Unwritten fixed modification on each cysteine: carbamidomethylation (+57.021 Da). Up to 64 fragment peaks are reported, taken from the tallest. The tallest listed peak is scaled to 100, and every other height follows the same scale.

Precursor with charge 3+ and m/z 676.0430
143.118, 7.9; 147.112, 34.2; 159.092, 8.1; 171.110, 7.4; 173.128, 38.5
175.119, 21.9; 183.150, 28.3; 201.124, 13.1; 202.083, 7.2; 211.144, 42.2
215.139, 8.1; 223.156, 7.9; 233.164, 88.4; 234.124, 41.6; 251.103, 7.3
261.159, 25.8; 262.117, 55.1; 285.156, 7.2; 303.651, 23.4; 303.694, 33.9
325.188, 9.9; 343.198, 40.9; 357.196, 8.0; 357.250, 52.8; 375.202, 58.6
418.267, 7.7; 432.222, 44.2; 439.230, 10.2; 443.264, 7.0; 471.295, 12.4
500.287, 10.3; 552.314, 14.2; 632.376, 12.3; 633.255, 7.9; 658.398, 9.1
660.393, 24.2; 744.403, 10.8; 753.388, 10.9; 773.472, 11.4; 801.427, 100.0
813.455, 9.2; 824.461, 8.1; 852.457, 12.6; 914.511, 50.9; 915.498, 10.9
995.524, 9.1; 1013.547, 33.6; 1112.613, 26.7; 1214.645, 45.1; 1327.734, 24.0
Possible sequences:
1) FISLTHISNVLGCINPIK (high, 99%)
Modifications: only the fixed ones
Chemical formula: C92H152N24O25S
Calculated monoisotopic mass: 2025.1081 Da
Intensity explained: 58%
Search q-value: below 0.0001
Marked peaks:
801.427,y7
233.164,a2
357.250,y3
914.511,y8
1214.645,y11
211.144,int PI
173.128,int IS-CO
147.112,y1
1013.547,b9
183.150,int PI-CO
1112.613,b10
261.159,b2
1327.734,y12
201.124,int IS
471.295,y4
744.403,y6
439.230,int SLTH
325.188,int INP
995.524,b9-H2O
215.139,int LT
143.118,int LG-CO
171.110,int LG
202.083,int SN
443.264,b4-H2O

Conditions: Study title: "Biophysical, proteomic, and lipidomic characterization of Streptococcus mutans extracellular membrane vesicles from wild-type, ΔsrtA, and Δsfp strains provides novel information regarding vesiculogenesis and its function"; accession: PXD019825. Organism: Streptococcus mutans serotype C. Streptococcus mutans wild type and deletion mutants of sortase A and the 4'-phosphopantetheinyl transferase Sfp were compared. These runs are the proteomes of cytoplasmic membrane preparations from each strain. The design tests how the gene deletions change the membrane proteome. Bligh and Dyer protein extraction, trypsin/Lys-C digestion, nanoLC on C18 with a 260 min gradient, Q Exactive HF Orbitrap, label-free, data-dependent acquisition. Conditions of this sample: material: cytoplasmic membrane; medium: Terleckyj defined medium; genotype: wild type. Protease used: trypsin. MS/MS acquired on Q Exactive HF.